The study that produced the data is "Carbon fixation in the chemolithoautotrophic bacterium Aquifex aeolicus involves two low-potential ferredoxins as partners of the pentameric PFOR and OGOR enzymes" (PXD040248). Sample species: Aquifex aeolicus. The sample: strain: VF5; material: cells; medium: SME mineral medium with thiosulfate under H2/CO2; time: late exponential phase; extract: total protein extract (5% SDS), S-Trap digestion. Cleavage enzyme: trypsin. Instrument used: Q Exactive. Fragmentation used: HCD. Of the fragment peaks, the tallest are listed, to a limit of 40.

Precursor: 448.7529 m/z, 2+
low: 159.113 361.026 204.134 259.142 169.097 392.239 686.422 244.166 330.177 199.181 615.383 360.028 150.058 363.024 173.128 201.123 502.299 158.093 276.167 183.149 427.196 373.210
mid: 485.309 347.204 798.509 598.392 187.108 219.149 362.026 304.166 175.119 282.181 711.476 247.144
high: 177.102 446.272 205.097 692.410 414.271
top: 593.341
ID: GFVFVATR (prob. 0.99)
Monoisotopic mass: 895.4916 Da
Intensity explained: 59%
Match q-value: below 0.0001
Source protein: AB hydrolase-1 domain-containing protein (aq_327, O66664)
Location: 101-108
Organism: Aquifex aeolicus
Observed mass: 895.491 Da
Residues the ladder does not order: G1-F2
Ion assignments: y1-NH3 at 158.093, y1 at 175.119, a2 at 177.102, b2 at 205.097, internal-FV-CO at 219.149, internal-FV at 247.144, y2-NH3 at 259.142, y2 at 276.167, b3 at 304.166, y3-NH3 at 330.177, y3 at 347.204, y4 at 446.272, y5 at 593.341, y6 at 692.410